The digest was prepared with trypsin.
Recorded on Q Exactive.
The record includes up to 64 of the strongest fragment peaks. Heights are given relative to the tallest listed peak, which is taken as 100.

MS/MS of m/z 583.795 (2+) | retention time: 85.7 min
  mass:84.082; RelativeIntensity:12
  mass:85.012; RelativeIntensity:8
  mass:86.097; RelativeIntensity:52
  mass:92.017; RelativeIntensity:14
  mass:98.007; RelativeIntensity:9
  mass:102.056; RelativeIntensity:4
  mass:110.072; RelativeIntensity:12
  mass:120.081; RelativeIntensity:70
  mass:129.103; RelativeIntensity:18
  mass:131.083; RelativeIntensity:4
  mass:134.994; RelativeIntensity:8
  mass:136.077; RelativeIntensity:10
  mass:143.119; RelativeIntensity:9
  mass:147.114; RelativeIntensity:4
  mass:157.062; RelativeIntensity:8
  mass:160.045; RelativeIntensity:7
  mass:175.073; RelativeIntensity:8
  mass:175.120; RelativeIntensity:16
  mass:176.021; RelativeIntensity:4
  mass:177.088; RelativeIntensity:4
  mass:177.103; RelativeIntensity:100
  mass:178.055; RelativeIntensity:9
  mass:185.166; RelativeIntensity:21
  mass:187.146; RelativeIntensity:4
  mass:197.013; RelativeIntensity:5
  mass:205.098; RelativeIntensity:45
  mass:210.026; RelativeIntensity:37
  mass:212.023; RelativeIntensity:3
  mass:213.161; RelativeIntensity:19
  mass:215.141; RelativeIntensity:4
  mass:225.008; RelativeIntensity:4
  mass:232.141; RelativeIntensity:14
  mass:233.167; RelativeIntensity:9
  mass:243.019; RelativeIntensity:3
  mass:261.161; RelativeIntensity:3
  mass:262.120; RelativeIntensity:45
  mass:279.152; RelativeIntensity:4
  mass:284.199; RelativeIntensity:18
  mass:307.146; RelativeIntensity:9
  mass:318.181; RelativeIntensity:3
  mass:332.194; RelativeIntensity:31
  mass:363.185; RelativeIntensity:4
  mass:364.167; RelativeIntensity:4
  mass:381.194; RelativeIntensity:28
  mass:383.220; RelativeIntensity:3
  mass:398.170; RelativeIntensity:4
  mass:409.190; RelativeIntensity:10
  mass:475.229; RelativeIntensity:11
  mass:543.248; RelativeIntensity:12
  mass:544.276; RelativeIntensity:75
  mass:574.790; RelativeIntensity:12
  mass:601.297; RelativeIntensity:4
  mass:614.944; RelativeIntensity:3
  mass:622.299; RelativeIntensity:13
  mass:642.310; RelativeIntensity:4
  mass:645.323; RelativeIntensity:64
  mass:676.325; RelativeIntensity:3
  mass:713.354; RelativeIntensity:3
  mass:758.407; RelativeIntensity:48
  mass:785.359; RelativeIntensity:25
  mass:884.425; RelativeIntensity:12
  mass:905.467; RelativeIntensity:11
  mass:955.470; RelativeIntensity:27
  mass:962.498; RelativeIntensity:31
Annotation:
| m/z | ion |
|---|---|
| 147.114 | y1 |
| 332.194 | y4 |
| 544.276 | y6 |
| 645.323 | y7 |
| 758.407 | y8 |
| 905.467 | y9 |
| 962.498 | y10 |
| 205.098 | b2 |
| 262.120 | b3 |
| 409.190 | b4 |
| 129.103 | y1-H2O |
| 177.103 | a2 |
| 381.194 | a4 |
| 574.790 | prec-H2O(2+) |
| 187.146 | int IT-CO |
| 215.141 | int IT |
| 233.167 | int FI-CO |
| 261.161 | int FI |
| 318.181 | int GFI |
| 398.170 | int PDGGA |
| 84.082 | Imm-K-NH3 |
| 86.097 | Imm-L/I |
| 120.081 | Imm-F |
Top candidate: GFGFITPDGGAK - high, 99%
PTMs: none
Molecular formula: C54H79N13O16
Calculated monoisotopic mass: 1165.5768 Da
Backbone bonds with an ion: 7 of 11
Measured neutral mass: 1165.575 Da
Residues the ladder does not order: G1-F2, P7-D8, G9-A11